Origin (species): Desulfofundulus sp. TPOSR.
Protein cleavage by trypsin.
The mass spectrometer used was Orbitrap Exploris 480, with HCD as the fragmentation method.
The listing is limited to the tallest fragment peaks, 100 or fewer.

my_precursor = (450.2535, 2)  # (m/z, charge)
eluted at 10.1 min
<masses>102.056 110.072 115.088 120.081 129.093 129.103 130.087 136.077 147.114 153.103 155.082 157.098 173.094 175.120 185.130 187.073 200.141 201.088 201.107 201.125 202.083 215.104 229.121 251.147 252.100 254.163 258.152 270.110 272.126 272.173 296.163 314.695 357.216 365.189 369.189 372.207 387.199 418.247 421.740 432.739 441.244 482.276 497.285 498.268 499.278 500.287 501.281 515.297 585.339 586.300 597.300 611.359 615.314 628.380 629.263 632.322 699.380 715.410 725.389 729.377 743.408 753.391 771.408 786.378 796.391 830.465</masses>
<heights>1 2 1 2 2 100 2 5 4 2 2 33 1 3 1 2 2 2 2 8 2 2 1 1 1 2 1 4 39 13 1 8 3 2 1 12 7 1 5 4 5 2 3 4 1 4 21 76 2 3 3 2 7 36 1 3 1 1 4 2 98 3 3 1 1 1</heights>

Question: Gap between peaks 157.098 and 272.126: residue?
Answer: The difference is 115.028, which corresponds to aspartate (D), residue mass 115.027.

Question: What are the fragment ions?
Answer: 129.103 a2, 743.408 y6, 515.297 y4, 272.126 b3, 628.380 y5, 157.098 b2, 372.207 y6^2, 314.695 y5^2, 201.125 int(DL-28), 421.740 y7^2, 441.244 precursor-18^2, 498.268 y4-17, 725.389 y6-18, 147.114 y1, 753.391 b7, 497.285 y4-18, 130.087 y1-17, 254.163 int(PR), 482.276 int(DLPR), 215.104 int(VD), 611.359 y5-17, 369.189 int(PRD), 258.152 y4^2, 229.121 int(DL), 418.247 y3

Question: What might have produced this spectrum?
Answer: GVDLPRDK
Confidence: very high, 99%
Next best: nothing close